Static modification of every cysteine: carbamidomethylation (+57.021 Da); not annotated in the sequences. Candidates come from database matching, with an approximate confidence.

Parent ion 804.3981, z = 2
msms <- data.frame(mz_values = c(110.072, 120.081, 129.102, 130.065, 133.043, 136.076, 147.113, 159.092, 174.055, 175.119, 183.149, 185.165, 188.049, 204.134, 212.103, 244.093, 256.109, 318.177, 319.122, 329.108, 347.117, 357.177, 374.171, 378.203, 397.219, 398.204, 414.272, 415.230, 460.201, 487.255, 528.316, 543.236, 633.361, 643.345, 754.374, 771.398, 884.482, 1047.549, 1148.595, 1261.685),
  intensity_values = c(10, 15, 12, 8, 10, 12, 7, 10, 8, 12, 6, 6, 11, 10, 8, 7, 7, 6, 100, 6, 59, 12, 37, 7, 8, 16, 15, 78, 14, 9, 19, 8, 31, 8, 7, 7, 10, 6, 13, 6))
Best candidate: CWITYIQDLPNGK [near certain]
Precursor mass error: +0.2 ppm; Explained intensity: 73%; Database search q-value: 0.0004; Observed mass: 1606.782 Da; Order taken from the database: C1-W2
Peaks accounted for:
319.122: a2
415.230: y4
347.117: b2
528.316: y5
398.204: y4-NH3
460.201: b3
1148.595: y10
357.177: IQD internal
136.076: imm. Y
129.102: y1-H2O
159.092: imm. W
204.134: y2
884.482: y8
133.043: a1
643.345: y6
397.219: y4-H2O
212.103: PN internal
543.236: b4-H2O
147.113: y1
244.093: QD internal
771.398: y7
754.374: y7-NH3
378.203: ITY internal
1261.685: y11
329.108: b2-H2O
318.177: y3
1047.549: y9

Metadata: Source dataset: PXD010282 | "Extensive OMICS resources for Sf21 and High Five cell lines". The study covers Spodoptera frugiperda and Trichoplusia ni. Proteins were subjected to digestion with trypsin. Processing: isotope clusters collapsed and converted to charge 1; other peaks left as measured.